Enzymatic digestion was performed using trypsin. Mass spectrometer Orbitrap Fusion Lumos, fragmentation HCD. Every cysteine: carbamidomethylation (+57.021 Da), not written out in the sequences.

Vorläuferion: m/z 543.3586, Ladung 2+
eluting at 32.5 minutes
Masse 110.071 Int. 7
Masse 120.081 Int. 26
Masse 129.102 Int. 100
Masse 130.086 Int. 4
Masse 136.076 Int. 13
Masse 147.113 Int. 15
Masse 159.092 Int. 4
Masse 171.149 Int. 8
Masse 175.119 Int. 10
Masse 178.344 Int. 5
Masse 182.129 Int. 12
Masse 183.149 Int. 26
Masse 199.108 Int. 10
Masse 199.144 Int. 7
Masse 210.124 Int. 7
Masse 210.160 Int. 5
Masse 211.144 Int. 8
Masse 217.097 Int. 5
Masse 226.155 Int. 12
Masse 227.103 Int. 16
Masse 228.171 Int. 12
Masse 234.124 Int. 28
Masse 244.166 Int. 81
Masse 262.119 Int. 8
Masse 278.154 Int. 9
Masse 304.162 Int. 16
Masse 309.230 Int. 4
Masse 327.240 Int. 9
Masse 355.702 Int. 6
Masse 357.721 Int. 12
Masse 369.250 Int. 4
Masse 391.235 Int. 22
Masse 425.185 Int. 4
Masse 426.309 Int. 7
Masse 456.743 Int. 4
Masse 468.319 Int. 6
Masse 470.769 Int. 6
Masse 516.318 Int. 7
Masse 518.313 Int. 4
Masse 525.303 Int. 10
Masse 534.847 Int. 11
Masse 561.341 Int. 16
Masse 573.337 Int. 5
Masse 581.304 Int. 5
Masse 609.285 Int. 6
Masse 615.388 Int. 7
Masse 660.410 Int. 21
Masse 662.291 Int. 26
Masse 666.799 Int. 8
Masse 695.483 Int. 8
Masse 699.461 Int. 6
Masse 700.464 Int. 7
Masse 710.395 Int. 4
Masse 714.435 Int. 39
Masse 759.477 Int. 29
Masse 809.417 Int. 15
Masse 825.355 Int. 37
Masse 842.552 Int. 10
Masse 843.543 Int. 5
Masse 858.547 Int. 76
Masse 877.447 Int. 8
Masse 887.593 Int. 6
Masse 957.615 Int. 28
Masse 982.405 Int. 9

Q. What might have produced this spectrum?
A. KVVVVGIFPK
Match confidence: 0.99

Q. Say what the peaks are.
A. 120.081 immonium F; 129.102 y_1-H2O; 130.086 y_1-NH3; 147.113 y_1; 171.149 VV-CO internal; 199.144 VV internal; 210.160 b_2-H2O; 211.144 b_2-NH3; 226.155 y_2-H2O; 228.171 b_2; 244.166 y_2; 309.230 b_3-H2O; 327.240 b_3; 369.250 VVGI internal; 391.235 y_3; 426.309 b_4; 534.847 p-NH3++; 561.341 y_5; 660.410 y_6; 695.483 b_7; 759.477 y_7; 842.552 b_8; 858.547 y_8; 957.615 y_9

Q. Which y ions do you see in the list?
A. y1, y2, y3, y5, y6, y7, y8 and y9.

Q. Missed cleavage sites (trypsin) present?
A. 1 (after K1).